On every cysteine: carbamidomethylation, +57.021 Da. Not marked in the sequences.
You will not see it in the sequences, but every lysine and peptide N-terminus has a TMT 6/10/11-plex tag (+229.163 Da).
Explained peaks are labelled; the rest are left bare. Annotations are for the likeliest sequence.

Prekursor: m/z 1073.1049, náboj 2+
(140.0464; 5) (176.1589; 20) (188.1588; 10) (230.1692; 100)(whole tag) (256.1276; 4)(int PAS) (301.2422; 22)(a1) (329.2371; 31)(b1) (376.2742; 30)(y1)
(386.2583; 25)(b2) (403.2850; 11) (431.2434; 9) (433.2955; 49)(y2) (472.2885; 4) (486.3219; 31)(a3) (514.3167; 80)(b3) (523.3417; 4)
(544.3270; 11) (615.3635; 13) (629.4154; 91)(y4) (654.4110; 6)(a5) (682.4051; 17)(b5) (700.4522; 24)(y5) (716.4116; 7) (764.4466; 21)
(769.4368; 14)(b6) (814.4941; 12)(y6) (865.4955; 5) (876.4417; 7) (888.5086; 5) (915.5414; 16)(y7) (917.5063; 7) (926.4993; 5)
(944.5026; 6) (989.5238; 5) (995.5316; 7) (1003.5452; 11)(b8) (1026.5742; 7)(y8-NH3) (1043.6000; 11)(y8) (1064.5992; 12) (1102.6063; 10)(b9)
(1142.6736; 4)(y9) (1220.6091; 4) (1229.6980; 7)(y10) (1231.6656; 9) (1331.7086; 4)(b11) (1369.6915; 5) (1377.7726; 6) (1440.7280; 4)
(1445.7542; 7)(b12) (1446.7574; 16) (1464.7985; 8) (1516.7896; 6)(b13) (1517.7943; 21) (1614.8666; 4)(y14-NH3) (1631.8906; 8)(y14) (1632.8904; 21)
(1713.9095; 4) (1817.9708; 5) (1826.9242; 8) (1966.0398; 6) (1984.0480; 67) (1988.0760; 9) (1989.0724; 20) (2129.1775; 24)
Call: VGQPASFSVQTNAPVGK
Posterior probability: 0.99
Not ruled out: none in contention
Formula: C90[13C]8H159N23[15N]2O28 | Theoretical neutral mass: 2144.1995 Da | Intensity explained: 61% | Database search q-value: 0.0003 | Taxon: Nematostella vectensis | Precursor neutral mass: 2144.195 Da | Residues the ladder does not order: P4-A5, P14-V15

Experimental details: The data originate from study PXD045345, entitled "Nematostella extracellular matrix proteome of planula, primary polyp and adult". The sample was taken from Nematostella vectensis. Conditions of this sample: material: decellularized mesoglea (extracellular matrix). Proteins were proteolysed with trypsin. These spectra were measured on Q Exactive.